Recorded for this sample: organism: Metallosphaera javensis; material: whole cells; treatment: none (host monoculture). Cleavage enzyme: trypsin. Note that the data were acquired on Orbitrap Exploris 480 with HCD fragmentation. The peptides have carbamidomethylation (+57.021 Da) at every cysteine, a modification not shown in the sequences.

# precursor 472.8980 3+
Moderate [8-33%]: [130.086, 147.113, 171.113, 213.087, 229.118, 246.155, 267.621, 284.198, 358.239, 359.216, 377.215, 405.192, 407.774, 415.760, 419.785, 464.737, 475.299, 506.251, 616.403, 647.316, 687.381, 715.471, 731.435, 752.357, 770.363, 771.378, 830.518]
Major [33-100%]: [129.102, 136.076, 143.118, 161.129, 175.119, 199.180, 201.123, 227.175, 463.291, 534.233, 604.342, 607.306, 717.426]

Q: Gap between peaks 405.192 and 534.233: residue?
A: For a gap of 129.041, the match is glutamate (E), with residue mass 129.043.

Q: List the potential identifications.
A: {"RTM(ox)ELYTETTR": "99%"}

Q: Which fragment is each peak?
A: 136.076 immonium Y | 175.119 y1 | 267.621 b4++ | 377.215 y3 | 405.192 b3 | 506.251 y4 | 534.233 b4 | 607.306 y5 | 647.316 b5 | 752.357 y6-H2O | 770.363 y6